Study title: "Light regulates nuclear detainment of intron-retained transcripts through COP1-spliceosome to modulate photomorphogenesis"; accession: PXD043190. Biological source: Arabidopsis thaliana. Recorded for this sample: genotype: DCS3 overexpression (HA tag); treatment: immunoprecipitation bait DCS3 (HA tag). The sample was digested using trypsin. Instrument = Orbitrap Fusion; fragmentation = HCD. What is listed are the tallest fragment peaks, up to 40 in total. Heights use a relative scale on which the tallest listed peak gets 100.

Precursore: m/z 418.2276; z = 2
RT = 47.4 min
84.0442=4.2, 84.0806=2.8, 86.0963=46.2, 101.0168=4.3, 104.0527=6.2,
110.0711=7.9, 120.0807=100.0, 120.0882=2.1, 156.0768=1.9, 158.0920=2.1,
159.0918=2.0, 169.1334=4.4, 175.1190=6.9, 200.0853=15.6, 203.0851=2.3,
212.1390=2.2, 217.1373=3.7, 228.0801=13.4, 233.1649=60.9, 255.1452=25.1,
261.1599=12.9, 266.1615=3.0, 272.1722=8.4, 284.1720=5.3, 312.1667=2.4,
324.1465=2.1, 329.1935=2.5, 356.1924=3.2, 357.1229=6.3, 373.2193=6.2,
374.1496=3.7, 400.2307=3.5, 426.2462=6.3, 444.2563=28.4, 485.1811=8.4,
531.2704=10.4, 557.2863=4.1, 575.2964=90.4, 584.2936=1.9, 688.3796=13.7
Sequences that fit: {"FLMATPR": "very high, 99%"}
Molecular formula: C38H62N10O9S | Calculated monoisotopic mass: 834.4422 Da | Error: -1.9 ppm | Matched intensity: 79% | Order not fixed by the main ion series: none
Explained peaks: 86.0963 = immonium L/I, 104.0527 = immonium M, 120.0807 = immonium F, 158.0920 = y1-NH3, 175.1190 = y1, 203.0851 = MA internal, 233.1649 = a2, 255.1452 = y2-NH3, 261.1599 = b2, 272.1722 = y2, 356.1924 = y3-NH3, 373.2193 = y3, 426.2462 = y4-H2O, 444.2563 = y4, 557.2863 = y5-H2O, 575.2964 = y5, 688.3796 = y6